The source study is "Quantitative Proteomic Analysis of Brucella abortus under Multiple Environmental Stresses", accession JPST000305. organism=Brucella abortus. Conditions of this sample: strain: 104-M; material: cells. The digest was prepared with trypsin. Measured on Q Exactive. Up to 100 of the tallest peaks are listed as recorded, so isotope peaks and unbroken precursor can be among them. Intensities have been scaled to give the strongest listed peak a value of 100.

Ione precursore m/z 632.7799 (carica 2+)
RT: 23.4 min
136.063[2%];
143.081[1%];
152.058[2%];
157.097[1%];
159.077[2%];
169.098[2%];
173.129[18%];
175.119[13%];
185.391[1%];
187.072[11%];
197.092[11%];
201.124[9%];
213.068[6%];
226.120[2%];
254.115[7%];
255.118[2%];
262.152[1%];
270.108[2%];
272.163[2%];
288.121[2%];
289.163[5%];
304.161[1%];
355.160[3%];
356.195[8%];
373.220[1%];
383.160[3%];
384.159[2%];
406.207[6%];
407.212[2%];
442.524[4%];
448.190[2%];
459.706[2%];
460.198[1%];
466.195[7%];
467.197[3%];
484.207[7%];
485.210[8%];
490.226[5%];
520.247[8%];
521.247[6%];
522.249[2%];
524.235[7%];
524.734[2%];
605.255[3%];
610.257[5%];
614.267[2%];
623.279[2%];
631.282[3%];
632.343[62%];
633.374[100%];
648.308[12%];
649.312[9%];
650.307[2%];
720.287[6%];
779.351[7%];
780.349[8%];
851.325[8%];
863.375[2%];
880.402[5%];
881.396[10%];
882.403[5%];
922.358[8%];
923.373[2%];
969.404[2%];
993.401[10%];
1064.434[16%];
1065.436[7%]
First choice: TVAAAMDDGEER, very strong, 99%
Modified residues: none
Formula: C49H81N15O22S
Theoretical neutral mass: 1263.5401 Da
Matched intensity: 22%
Backbone bonds with an ion: 9 of 11
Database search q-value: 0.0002
Protein: Heparinase II/III-like C-terminal domain-containing protein (BruAb1_1795, Q57B72)
Neutral mass: 1263.545 Da
Annotation:
a(2)+: 173.129
y(1)+: 175.119
b(2)+: 201.124
b(3)+: 272.163
y(2)+: 304.161
y(4)+: 490.226
y(5)+: 605.255
y(6)+: 720.287
y(7)+: 851.325
y(8)+: 922.358
y(9)+: 993.401
y(10)+: 1064.434
y(10)+ isotope: 1065.436